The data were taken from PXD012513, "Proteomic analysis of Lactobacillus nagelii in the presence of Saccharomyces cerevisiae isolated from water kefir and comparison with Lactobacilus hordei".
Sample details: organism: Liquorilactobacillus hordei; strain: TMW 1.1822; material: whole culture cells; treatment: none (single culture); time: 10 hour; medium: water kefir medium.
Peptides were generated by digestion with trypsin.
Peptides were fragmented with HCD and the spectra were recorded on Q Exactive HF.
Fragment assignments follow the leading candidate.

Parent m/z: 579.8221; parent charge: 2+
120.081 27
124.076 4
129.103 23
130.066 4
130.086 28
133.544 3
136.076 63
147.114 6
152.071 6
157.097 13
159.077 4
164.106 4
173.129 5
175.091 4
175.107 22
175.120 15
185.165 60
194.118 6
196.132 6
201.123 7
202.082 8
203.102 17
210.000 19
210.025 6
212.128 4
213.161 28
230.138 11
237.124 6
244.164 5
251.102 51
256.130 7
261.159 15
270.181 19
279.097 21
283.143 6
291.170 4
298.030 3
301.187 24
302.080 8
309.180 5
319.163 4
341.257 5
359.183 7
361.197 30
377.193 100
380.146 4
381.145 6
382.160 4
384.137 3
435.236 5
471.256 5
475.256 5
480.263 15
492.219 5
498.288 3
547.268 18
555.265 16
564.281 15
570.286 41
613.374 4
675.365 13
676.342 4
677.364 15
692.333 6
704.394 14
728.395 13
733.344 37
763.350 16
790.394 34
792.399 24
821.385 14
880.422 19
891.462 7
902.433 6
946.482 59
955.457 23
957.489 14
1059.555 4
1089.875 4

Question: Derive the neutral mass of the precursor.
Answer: The value is 1157.630 Da, the product of (m/z − 1.00728) and 2.

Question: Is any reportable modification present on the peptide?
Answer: Nope.

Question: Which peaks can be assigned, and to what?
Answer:
- 129.103: y1-H2O
- 130.086: y1-NH3
- 147.114: y1
- 185.165: a2
- 201.123: y2-NH3
- 213.161: b2
- 270.181: b3
- 475.256: y4
- 675.365: y6
- 790.394: y7
- 946.482: y9
- 1059.555: y10

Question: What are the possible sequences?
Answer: VLGVDSIEQAK
Confidence: 0.99